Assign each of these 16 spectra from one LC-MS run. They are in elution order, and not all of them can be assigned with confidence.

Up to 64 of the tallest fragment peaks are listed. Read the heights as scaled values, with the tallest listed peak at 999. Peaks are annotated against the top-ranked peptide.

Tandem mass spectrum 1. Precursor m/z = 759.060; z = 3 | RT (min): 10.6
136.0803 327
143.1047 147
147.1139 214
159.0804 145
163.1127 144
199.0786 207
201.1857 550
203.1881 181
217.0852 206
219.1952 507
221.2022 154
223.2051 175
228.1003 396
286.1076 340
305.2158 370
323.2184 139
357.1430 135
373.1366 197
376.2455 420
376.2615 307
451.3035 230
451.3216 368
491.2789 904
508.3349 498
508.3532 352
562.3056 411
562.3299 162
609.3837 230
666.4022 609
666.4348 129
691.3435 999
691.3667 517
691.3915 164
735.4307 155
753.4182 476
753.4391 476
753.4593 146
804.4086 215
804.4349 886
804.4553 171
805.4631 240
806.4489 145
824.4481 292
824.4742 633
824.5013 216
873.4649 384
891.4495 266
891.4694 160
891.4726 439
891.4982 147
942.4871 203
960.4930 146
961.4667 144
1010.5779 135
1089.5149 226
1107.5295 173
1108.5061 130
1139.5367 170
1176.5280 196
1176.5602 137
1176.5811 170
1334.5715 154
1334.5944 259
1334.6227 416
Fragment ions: 376.2455 [b1]; 451.3216 [y1]; 491.2789 [b2]; 508.3349 [y2]; 562.3056 [b3]; 609.3837 [y3]; 666.4022 [y4]; 691.3667 [b4]; 735.4307 [y5-H2O]; 753.4391 [y5]; 804.4349 [b5]; 806.4489 [y6-H2O]; 824.4742 [y6]; 873.4649 [b6-H2O]; 891.4726 [b6]; 960.4930 [b7-H2O]; 961.4667 [b7-NH3]; 1010.5779 [y8]; 1089.5149 [b8-H2O]; 1107.5295 [b8]; 1176.5602 [b9-H2O]; 1334.6227 [b11-H2O]
Top candidate: [+304.2054]-AN[+0.9840]AEISSESASVASGTGK[+304.2054]
ID confidence: almost certain
Not ruled out: none close
Explained intensity: 45% | Order not fixed by the main ion series: S7-E8, S9-A10, S11-V12

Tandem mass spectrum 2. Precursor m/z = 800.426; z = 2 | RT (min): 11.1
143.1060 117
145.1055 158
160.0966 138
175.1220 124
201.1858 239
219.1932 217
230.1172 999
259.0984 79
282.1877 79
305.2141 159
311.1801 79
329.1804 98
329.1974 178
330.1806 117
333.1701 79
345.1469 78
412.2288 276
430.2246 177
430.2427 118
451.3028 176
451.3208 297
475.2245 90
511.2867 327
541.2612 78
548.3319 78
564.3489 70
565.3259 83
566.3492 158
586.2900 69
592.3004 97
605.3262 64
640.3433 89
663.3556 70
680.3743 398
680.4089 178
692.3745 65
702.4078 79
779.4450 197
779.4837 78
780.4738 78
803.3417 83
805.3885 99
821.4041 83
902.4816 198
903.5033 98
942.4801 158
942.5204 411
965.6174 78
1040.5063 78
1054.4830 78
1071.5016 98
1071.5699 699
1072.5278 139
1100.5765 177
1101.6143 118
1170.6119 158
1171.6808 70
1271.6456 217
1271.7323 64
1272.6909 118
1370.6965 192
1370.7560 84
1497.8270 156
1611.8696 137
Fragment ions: 230.1172 [b2]; 305.2141 [whole tag]; 329.1804 [b3]; 430.2246 [b4]; 451.3208 [y1]; 511.2867 [b5-H2O]; 548.3319 [y2-H2O]; 566.3492 [y2]; 663.3556 [y3-NH3]; 779.4450 [y4]; 821.4041 [b7]; 942.5204 [y5]; 1071.5699 [y6]; 1170.6119 [y7]; 1370.7560 [y9]
Top candidate: TQVTVEYVNDK[+304.2054]
ID confidence: almost certain
Not ruled out: none close
Explained intensity: 39% | Order not fixed by the main ion series: T1-Q2, V8-N9

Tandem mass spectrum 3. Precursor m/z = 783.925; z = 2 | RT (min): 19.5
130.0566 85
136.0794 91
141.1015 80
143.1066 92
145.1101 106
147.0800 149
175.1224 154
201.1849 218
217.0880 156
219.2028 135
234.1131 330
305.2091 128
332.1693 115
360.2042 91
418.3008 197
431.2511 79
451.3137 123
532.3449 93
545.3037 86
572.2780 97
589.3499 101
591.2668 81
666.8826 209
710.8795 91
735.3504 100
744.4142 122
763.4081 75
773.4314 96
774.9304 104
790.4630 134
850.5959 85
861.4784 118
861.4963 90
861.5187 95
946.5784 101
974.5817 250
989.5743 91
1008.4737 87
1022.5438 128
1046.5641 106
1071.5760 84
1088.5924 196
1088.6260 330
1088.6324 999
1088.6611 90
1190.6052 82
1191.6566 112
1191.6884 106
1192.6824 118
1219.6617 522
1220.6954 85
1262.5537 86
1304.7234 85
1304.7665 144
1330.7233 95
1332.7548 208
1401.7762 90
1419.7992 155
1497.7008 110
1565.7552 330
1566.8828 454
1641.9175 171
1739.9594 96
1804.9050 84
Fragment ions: 234.1131 [y2]; 305.2091 [whole tag]; 431.2511 [b5^2]; 666.8826 [b9^2]; 773.4314 [b4-NH3]; 774.9304 [prec-NH3^2]; 790.4630 [b4]; 861.5187 [b5]; 974.5817 [b6]; 1088.6324 [b7]; 1219.6617 [b8]; 1304.7665 [a9]; 1332.7548 [b9]; 1401.7762 [b10-H2O]; 1419.7992 [b10]
Top candidate: [+304.2054]-TRVEAINMLSQ isolated at M+1
ID confidence: almost certain
Not ruled out: none close
Explained intensity: 37% | Order not fixed by the main ion series: T1-E4

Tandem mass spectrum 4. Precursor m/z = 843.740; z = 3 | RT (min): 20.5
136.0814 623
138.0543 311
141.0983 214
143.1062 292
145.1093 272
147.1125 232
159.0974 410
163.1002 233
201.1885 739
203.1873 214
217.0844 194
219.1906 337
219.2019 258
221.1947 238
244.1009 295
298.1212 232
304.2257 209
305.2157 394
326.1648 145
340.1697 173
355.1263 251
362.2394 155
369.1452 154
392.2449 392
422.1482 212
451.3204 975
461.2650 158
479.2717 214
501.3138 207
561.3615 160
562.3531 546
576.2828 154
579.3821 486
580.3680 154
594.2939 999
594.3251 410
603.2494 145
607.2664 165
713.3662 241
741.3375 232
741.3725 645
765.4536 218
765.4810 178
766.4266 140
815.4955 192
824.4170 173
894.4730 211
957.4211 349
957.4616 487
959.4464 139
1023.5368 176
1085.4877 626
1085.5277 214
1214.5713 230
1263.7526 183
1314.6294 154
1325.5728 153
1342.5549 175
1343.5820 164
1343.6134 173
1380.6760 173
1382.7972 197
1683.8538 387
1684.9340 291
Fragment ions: 392.2449 [b1]; 451.3204 [y1]; 461.2650 [b2-H2O]; 479.2717 [b2]; 561.3615 [y2-H2O]; 562.3531 [y2-NH3]; 576.2828 [b3-H2O]; 579.3821 [y2]; 594.2939 [b3]; 741.3725 [b4]; 765.4536 [y3]; 824.4170 [b5-H2O]; 957.4616 [b6]; 959.4464 [y12-NH3^2]; 1023.5368 [y5]; 1085.4877 [b7]; 1325.5728 [b9-NH3]
Top candidate: [+304.2054]-SSDFTDQQEYEEWQK[+304.2054] isolated at M+1
ID confidence: about even
Not ruled out: [+304.2054]-SSDFTDQQ[+0.9840]EYEEWQK[+304.2054] [less likely]
The 1 Da shift has two readings: isotope or deamidation.

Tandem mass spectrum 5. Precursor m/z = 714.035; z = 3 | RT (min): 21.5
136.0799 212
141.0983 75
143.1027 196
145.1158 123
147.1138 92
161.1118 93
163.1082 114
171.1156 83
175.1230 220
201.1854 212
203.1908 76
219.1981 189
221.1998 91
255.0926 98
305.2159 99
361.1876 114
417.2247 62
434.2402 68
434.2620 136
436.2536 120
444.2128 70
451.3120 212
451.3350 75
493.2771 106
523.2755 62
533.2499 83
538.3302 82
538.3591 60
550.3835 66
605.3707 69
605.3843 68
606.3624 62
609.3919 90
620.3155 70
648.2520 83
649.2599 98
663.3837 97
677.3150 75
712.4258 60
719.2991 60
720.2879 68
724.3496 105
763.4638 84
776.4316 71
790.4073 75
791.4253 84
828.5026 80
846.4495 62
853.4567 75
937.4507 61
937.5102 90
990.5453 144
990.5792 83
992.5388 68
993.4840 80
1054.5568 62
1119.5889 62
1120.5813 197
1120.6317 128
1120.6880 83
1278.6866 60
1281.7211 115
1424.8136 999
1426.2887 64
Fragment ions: 305.2159 [whole tag]; 451.3120 [y1]; 538.3591 [y2]; 609.3919 [y3]; 620.3155 [b3]; 853.4567 [y5]; 937.5102 [b6]
Top candidate: [+304.2054]-GEEGIFFGGSDEASK[+304.2054] isolated at M+2
ID confidence: more likely than not
Not ruled out: none close

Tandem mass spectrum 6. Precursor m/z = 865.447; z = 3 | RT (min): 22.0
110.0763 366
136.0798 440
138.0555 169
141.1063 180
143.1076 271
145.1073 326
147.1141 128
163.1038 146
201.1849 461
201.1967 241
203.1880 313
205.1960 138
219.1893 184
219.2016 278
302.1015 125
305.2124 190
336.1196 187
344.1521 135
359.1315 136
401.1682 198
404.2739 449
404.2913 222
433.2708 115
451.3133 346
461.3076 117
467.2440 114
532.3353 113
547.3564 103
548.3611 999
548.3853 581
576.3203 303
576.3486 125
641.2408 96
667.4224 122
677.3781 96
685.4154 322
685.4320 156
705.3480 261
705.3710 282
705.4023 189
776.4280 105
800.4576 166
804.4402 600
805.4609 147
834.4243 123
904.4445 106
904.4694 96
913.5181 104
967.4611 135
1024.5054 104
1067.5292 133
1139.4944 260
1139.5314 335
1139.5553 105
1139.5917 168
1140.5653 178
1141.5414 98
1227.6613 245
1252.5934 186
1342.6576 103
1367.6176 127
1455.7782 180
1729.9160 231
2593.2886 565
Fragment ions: 305.2124 [whole tag]; 336.1196 [YGD internal]; 401.1682 [GDEV internal]; 404.2739 [b1]; 451.3133 [y1]; 461.3076 [b2]; 548.3611 [y2]; 576.3203 [b3]; 667.4224 [y3-H2O]; 677.3781 [a4]; 685.4320 [y3]; 705.3710 [b4]; 800.4576 [y4]; 804.4402 [b5]; 1024.5054 [b7]; 1067.5292 [y16^2]; 1139.5553 [b8]; 1227.6613 [y8]; 1455.7782 [y10]
Top candidate: [+304.2054]-VGDEVYGDIN[+0.9840]ENALDHPK[+304.2054]
ID confidence: more likely than not
Not ruled out: [+304.2054]-VGDEVYGDINENALDHPK[+304.2054] isolated at M+1 [less likely]
The 1 Da shift has two readings: isotope or deamidation.

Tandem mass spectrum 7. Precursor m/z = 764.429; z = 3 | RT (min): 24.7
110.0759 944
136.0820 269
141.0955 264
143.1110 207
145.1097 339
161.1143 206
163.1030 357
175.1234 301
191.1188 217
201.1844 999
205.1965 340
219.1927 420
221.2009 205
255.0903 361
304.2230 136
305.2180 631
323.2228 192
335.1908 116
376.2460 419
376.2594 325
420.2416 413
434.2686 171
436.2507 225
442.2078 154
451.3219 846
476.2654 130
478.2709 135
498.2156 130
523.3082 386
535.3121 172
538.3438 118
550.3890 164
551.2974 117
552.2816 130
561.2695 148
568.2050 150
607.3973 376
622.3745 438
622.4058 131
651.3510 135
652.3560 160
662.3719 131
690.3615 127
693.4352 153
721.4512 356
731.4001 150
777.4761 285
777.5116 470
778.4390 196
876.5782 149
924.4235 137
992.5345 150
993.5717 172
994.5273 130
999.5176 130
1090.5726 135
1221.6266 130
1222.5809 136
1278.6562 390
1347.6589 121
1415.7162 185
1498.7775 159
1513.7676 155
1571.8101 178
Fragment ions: 376.2460 [b1]; 451.3219 [y1]; 523.3082 [b2]; 550.3890 [y2]; 607.3973 [y3]; 622.3745 [b3]; 721.4512 [b4]; 777.5116 [y5]; 876.5782 [y6]; 1221.6266 [b9]; 1278.6562 [b10]; 1415.7162 [b11]; 1571.8101 [b13]
Top candidate: [+304.2054]-AFVVVGDNN[+0.9840]GHVGLGVK[+304.2054]
ID confidence: highly likely
Not ruled out: [+304.2054]-AFVVVGDN[+0.9840]NGHVGLGVK[+304.2054] [less likely]
These differ only in where the modification sits.
Explained intensity: 27% | Order not fixed by the main ion series: V5-N9

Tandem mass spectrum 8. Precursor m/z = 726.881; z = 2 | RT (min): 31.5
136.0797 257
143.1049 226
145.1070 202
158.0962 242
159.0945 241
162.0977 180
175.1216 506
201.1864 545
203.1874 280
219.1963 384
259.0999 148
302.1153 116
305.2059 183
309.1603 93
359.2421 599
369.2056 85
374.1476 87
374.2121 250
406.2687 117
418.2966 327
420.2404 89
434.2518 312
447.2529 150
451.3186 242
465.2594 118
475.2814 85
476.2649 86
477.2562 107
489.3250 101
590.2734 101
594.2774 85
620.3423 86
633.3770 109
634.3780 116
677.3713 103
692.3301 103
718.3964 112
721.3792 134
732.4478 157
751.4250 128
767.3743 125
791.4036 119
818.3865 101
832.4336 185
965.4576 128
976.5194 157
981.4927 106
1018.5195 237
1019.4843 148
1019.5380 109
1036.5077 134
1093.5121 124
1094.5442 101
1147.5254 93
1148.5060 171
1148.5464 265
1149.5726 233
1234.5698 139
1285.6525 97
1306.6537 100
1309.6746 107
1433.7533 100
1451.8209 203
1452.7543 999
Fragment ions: 159.0945 [immonium W]; 175.1216 [y1]; 359.2421 [y3]; 434.2518 [b1]; 620.3423 [b2]; 721.3792 [b3]; 832.4336 [y7]; 1018.5195 [y8]; 1093.5121 [b6]
Top candidate: [+304.2054]-EWTAWDIAR isolated at M+1
ID confidence: highly likely
Not ruled out: none close
Explained intensity: 20% | Order not fixed by the main ion series: A4-D6, I7-A8

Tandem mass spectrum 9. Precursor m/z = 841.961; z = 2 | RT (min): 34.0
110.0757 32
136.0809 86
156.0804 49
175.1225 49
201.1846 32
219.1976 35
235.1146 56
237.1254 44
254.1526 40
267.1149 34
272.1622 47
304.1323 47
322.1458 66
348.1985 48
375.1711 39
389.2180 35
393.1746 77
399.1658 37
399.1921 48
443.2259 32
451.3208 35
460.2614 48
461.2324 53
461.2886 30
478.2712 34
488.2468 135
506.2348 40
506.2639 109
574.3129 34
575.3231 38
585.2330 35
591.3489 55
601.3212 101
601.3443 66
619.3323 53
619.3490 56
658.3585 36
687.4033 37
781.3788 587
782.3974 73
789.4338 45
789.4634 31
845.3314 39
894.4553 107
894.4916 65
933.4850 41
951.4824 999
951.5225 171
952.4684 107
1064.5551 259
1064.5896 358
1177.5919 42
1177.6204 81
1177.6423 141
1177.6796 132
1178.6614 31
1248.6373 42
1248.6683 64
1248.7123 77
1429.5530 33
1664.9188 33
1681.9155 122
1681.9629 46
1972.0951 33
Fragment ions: 175.1225 [y1]; 254.1526 [b3-H2O]; 272.1622 [b3]; 478.2712 [a5]; 488.2468 [b5-H2O]; 506.2639 [b5]; 601.3443 [b6-H2O]; 619.3490 [b6]; 781.3788 [y7]; 789.4634 [b8]; 894.4553 [y8]; 933.4850 [y9-H2O]; 951.4824 [y9]; 1064.5896 [y10]; 1177.6423 [y11]; 1248.7123 [y12]
Top candidate: LGTYALIGLPSSYATR
ID confidence: highly likely
Not ruled out: none close
Explained intensity: 51% | Order not fixed by the main ion series: L1-T3, P10-T15

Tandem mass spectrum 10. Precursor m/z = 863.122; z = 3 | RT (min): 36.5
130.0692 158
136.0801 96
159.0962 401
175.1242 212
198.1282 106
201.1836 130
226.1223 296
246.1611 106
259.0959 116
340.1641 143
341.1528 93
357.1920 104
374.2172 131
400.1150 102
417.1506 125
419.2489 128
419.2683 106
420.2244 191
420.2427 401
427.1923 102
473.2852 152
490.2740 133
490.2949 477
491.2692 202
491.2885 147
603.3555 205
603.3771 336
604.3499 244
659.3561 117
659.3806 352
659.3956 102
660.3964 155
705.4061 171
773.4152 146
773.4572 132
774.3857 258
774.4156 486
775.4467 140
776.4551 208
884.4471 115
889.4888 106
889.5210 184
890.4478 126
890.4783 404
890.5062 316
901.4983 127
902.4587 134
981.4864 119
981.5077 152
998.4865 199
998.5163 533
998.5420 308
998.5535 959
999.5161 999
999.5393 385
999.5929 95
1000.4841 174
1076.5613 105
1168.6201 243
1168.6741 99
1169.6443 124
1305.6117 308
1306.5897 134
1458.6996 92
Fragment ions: 357.1920 [y3-NH3]; 374.2172 [y3]; 420.2427 [b1]; 427.1923 [PQNS internal]; 473.2852 [y4]; 491.2692 [b2]; 604.3499 [b3]; 659.3806 [y6]; 705.4061 [b4]; 773.4152 [y7]; 776.4551 [b5]; 884.4471 [y8-NH3]; 890.4783 [b6]; 901.4983 [y8]; 981.5077 [y9-NH3]; 998.5420 [y9]; 999.5393 [y9 isotope]; 1076.5613 [b7]; 1168.6201 [y11]; 1458.6996 [b11-H2O]
Top candidate: [+304.2054]-N[+0.9840]AITANWDDIGIPQNSVVQAR
ID confidence: highly likely
Not ruled out: [+304.2054]-NAITAN[+0.9840]WDDIGIPQNSVVQAR [less likely]
These differ only in where the modification sits.
Explained intensity: 30% | Order not fixed by the main ion series: D8-I10, G11-I12, S16-V17, Q19-R21

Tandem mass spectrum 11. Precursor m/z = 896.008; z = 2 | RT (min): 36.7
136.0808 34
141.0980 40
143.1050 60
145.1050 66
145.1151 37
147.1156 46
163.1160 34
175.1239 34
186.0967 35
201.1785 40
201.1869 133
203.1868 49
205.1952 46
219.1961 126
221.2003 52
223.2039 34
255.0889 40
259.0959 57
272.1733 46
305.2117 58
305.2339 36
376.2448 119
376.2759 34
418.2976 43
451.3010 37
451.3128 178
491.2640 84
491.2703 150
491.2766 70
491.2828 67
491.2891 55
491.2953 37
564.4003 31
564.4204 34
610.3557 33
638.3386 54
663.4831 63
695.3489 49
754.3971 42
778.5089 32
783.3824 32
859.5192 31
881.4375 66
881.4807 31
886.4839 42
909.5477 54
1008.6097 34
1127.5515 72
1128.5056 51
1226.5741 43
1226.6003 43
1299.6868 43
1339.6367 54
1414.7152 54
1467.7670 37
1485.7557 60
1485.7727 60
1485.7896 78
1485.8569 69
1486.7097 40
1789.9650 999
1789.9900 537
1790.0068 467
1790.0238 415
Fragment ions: 305.2117 [whole tag]; 376.2448 [b1]; 451.3128 [y1]; 491.2766 [b2]; 564.4003 [y2]; 610.3557 [a3]; 638.3386 [b3]; 663.4831 [y3]; 778.5089 [y4]; 881.4807 [b6]; 886.4839 [prec-H2O^2]; 909.5477 [y5]; 1008.6097 [y6]; 1127.5515 [b8]; 1226.6003 [b9]; 1790.0068 [prec]
Top candidate: [+304.2054]-ADFGSVMDVLK[+304.2054] isolated at M+1
ID confidence: highly likely
Not ruled out: none close
Explained intensity: 24% | Order not fixed by the main ion series: G4-S5

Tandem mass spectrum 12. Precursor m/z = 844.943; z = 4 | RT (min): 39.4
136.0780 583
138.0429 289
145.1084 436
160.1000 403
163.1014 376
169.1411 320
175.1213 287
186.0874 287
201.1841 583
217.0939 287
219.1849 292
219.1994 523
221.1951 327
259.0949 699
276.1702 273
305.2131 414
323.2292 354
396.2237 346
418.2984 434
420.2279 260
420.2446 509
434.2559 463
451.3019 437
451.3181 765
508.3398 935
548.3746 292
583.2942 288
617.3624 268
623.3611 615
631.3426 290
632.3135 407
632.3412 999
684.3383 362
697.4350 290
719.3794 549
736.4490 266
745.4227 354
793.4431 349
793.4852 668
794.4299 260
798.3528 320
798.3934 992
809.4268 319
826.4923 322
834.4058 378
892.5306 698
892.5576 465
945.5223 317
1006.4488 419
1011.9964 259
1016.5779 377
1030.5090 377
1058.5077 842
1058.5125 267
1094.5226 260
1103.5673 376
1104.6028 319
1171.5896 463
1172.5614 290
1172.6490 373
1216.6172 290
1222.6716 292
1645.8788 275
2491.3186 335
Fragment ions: 136.0780 [immonium Y]; 305.2131 [whole tag]; 396.2237 [PVAQ internal]; 420.2446 [b1]; 451.3181 [y1]; 508.3398 [y2]; 583.2942 [b2]; 623.3611 [y3]; 684.3383 [b3]; 736.4490 [y4]; 793.4852 [y5]; 798.3934 [b4]; 892.5306 [y6]; 1030.5090 [a6]; 1058.5077 [b6]; 1171.5896 [b7]
Top candidate: [+304.2054]-DYTNPYLPVAQSAMEGSGQAVVGLDGK[+304.2054] isolated at M+1
ID confidence: more likely than not
Not ruled out: [+304.2054]-DYTNPYLPVAQ[+0.9840]SAMEGSGQAVVGLDGK[+304.2054] [less likely]; [+304.2054]-DYTNPYLPVAQSAMEGSGQ[+0.9840]AVVGLDGK[+304.2054] [less likely]
The 1 Da shift has two readings: isotope or deamidation.

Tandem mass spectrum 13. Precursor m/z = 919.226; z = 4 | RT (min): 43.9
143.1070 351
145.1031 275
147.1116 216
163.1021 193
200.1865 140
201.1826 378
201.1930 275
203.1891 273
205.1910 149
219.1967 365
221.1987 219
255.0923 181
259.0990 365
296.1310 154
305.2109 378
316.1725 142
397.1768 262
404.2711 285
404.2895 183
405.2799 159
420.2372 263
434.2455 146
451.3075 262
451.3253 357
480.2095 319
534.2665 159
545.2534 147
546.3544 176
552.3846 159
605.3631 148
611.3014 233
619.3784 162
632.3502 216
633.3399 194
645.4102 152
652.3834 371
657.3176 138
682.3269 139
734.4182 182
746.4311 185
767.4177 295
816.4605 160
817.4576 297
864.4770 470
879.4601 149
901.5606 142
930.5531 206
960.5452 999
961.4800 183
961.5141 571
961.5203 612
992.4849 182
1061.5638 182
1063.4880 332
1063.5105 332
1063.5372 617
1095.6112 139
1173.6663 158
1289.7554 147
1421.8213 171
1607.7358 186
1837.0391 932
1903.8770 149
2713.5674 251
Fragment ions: 451.3253 [y1]; 619.3784 [b3]; 652.3834 [y4]; 960.5452 [y7]; 992.4849 [b7]; 1063.5372 [b8]; 1607.7358 [b14]
Top candidate: [+304.2054]-VSQN[+0.9840]GSNAPGDGFAFFIAPTDTTIPPNSGGK[+304.2054]
ID confidence: about even
Not ruled out: [+304.2054]-VSQNGSN[+0.9840]APGDGFAFFIAPTDTTIPPNSGGK[+304.2054] [less likely]
These differ only in where the modification sits.

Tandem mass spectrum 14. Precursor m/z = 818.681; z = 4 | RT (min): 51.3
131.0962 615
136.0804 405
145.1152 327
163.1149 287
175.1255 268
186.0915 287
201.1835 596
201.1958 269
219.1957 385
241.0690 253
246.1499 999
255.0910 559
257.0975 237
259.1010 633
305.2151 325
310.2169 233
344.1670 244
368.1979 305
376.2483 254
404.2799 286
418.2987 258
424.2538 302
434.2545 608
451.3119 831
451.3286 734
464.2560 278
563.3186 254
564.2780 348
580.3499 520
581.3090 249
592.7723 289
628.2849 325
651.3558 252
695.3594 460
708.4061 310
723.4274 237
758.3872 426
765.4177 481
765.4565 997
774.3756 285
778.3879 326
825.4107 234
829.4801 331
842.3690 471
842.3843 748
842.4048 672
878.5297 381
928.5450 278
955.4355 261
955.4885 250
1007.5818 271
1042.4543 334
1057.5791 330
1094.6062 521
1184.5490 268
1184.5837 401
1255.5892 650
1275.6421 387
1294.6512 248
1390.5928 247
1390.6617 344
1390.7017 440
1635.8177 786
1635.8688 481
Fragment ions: 424.2538 [NPVL internal]; 434.2545 [b1]; 451.3119 [y1]; 563.3186 [b2-H2O]; 580.3499 [y2]; 695.3594 [b3]; 708.4061 [y3]; 842.4048 [b4]; 878.5297 [y5]; 955.4885 [b5]; 1007.5818 [y6]; 1094.6062 [y7]; 1184.5490 [b8]; 1255.5892 [b9]
Top candidate: [+304.2054]-EFNM[+15.9949]IDGGAAAGNPVLVSLSELGQEK[+304.2054] isolated at M+1
ID confidence: more likely than not
Not ruled out: [+304.2054]-EFNM[+15.9949]IDGGAAAGN[+0.9840]PVLVSLSELGQEK[+304.2054] [less likely]
The 1 Da shift has two readings: isotope or deamidation.

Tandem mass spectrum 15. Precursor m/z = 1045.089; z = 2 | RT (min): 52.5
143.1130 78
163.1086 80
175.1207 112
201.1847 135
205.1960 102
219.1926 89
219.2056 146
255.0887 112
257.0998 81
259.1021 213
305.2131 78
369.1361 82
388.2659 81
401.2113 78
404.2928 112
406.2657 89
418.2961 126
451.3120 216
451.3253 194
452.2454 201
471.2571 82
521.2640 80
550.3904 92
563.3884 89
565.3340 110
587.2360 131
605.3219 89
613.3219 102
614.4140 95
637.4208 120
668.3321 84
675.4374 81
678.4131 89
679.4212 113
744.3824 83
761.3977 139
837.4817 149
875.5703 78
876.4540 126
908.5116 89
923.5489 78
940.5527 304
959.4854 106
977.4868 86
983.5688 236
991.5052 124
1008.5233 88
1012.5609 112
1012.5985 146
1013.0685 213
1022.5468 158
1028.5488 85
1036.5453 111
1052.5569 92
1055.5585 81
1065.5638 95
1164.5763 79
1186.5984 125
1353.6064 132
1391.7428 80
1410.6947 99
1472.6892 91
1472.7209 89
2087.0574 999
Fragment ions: 305.2131 [whole tag]; 451.3120 [y1]; 452.2454 [b1]; 565.3340 [b2]; 614.4140 [b3-CH4SO]; 675.4374 [y3-H2O]; 678.4131 [b3]; 679.4212 [b3 isotope]; 923.5489 [y5]; 1052.5569 [y6]
Top candidate: [+304.2054]-M[+15.9949]LIQMVETELEK[+304.2054] isolated at M+1
ID confidence: more likely than not
Not ruled out: none close

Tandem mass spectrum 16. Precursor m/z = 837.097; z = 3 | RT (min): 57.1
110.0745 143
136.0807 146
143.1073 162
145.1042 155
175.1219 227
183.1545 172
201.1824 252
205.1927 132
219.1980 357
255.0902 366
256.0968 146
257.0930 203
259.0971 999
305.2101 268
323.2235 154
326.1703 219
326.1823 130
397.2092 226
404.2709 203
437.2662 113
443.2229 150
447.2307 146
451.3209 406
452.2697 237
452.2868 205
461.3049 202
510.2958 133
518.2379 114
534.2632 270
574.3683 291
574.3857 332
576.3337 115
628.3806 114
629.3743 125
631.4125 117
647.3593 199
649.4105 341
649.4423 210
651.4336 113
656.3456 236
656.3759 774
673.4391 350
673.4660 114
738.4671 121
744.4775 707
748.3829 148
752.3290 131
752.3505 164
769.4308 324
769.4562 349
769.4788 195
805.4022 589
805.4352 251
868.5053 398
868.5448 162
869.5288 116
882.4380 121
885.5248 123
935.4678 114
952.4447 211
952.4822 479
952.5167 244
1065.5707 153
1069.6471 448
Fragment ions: 175.1219 [y1]; 447.2307 [y4]; 452.2868 [b1]; 534.2632 [y5]; 628.3806 [a3]; 647.3593 [y6]; 656.3759 [b3]; 748.3829 [y7]; 769.4562 [b4]; 805.4022 [y8]; 935.4678 [y9-NH3]; 952.4822 [y9]; 1065.5707 [y10]
Top candidate: [+304.2054]-FGFIVMDGN[+0.9840]GTLFGTLSGNTR
ID confidence: about even
Not ruled out: [+304.2054]-FGFIVMDGNGTLFGTLSGNTR isolated at M+1 [less likely]
The 1 Da shift has two readings: isotope or deamidation.

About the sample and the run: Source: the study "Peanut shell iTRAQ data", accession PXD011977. Organism: Arachis hypogaea. Sample details: run type: fraction series; material: shell; extract: high-pH reversed-phase peptide fraction; itraq channels: mixed treatment conditions. Protease: trypsin. What were the spectra measured on? TripleTOF 5600.